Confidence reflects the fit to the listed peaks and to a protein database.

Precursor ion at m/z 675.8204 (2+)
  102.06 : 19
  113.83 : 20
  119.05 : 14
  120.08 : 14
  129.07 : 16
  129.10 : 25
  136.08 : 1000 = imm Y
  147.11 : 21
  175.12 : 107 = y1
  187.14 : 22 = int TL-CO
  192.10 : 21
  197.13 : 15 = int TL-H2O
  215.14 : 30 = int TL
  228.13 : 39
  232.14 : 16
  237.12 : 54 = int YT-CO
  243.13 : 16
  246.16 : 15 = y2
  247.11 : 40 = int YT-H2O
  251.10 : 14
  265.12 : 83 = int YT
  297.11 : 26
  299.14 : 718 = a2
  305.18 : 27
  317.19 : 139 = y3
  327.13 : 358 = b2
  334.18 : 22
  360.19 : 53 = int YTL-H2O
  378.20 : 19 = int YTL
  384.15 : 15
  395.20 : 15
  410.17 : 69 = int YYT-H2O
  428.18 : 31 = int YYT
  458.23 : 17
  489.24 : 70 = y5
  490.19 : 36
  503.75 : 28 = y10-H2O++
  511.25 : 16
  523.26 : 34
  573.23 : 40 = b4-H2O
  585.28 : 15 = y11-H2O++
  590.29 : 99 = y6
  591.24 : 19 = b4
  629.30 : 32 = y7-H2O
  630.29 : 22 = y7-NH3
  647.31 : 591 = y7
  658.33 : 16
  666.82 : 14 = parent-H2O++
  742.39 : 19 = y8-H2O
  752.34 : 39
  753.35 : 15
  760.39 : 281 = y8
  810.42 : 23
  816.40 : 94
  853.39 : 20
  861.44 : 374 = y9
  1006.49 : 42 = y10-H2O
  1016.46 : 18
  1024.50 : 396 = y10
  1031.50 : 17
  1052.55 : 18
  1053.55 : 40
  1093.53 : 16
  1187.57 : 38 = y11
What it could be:
* YYYTLGTGDAAR, 0.99
Chemical formula: C61H87N15O20 | Calculated mass: 1349.6252 Da | Precursor error: +0.8 ppm | Explained intensity: 86% | Neutral mass: 1349.626 Da

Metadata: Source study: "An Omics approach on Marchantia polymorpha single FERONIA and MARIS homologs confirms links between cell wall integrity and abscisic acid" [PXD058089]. Material from Marchantia polymorpha was analysed. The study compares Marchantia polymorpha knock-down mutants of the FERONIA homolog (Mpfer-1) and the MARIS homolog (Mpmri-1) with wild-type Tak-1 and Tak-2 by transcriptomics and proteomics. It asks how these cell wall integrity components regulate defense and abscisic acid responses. The sample: run type: fraction series; material: thallus with rhizoids; pooled conditions: Tak-1, Tak-2, Mpfer-1, Mpmri-1; extract: strong cation exchange fractionation; fraction: SCX fraction 5. Protease used: trypsin. The instrument in this experiment was Q Exactive Plus; ions were fragmented by HCD.